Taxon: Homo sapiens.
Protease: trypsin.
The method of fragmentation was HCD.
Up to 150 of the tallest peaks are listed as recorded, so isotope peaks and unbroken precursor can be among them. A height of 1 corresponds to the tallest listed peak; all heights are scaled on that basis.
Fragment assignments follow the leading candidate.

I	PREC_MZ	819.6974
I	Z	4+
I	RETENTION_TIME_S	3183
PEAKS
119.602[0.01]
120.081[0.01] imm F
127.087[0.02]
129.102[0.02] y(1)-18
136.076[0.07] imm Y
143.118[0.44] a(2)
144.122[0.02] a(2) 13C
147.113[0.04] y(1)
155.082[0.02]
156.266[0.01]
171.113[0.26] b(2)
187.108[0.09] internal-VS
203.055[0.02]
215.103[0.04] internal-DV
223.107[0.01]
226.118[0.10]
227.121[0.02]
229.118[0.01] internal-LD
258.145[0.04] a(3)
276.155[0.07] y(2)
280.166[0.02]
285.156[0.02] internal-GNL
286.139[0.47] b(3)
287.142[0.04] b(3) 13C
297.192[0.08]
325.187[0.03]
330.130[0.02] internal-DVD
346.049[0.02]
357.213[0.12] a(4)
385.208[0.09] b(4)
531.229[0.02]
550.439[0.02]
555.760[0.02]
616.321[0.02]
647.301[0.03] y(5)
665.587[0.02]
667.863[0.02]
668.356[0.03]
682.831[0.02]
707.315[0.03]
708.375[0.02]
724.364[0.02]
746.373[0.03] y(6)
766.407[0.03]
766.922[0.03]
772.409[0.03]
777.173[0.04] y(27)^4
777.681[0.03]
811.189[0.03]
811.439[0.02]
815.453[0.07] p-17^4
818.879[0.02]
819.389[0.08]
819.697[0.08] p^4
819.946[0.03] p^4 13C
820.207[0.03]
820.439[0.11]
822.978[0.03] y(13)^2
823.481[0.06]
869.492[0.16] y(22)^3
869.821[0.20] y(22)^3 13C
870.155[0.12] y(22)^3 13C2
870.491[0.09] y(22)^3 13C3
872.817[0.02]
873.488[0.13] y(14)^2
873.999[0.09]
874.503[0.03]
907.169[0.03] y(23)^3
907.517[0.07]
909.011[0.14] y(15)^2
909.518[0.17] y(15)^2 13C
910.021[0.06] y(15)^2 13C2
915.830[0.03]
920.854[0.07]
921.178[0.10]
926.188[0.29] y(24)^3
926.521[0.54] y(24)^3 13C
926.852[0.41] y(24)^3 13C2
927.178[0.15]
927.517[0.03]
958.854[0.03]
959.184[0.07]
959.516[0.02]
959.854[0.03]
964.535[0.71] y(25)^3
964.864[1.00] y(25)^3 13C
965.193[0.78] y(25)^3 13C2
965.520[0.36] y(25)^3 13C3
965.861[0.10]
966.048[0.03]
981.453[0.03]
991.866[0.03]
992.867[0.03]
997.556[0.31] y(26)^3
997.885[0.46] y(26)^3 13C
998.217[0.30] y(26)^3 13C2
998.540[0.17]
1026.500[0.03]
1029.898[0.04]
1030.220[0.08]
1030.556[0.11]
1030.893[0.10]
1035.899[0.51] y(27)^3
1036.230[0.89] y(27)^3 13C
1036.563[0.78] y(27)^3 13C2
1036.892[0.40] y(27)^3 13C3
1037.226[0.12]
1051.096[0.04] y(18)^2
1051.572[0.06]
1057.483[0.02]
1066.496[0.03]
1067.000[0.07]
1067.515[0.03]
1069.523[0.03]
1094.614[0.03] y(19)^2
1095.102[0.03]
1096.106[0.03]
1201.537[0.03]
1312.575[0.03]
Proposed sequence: GLDVDGIYRVSGNLATIQKLRFIVNQEEK (near certain)
Monoisotopic mass: 3274.7674 Da | Matched intensity: 78% | Bonds covered: 15 of 28 | Protein match: Rho GTPase-activating protein 15 (ARHGAP15, Q53QZ3) | Order not shown by the fragments: G1-L2, Y8-V10, G12-L14, I17-I23, N25-E27